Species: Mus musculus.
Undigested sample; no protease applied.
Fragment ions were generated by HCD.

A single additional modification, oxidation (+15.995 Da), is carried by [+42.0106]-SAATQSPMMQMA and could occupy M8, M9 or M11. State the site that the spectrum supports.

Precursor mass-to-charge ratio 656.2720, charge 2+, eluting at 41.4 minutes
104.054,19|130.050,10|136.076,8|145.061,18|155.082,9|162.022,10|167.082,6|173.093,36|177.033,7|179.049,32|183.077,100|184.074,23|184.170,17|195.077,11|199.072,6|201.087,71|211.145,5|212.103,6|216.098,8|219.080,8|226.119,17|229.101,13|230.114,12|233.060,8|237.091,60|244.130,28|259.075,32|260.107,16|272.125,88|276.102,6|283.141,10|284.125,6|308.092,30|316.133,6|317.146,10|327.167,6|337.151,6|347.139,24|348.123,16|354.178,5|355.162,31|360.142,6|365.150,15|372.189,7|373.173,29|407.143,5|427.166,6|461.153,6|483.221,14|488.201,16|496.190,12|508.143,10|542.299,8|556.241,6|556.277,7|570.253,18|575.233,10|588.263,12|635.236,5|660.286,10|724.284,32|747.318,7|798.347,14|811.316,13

The site that agrees with y2 at 237.091 and y3 at 365.150 is M11 and not M9. The ions y2 at 237.091, y3 at 365.150 and y4 at 496.190 fit M11 and not M8. M11 is the site: [+42.0106]-SAATQSPMMQM[+15.9949]A.

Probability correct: 0.99
Peak assignments: imm M 104.054, b1 130.050, a2 173.093, b2-18 183.077, b2 201.087, int TQ-18 212.103, int QS 216.098, y2-18 219.080, int PM 229.101, int TQ 230.114, y2 237.091, a3 244.130, int MQ 260.107, b3 272.125, int QM[+15.9949] 276.102, int SPM 316.133, int TQS 317.146, y3-18 347.139, y3-17 348.123, b4-18 355.162, int PMM 360.142, y3 365.150, int AATQ 372.189, b4 373.173, int MQM[+15.9949] 407.143, b5-18 483.221, int PMMQ 488.201, y4 496.190, b6-18 570.253, b6 588.263, int PMMQM[+15.9949] 635.236, y6-64 660.286, y6 724.284, y7-64 747.318, b8-18 798.347, y7 811.316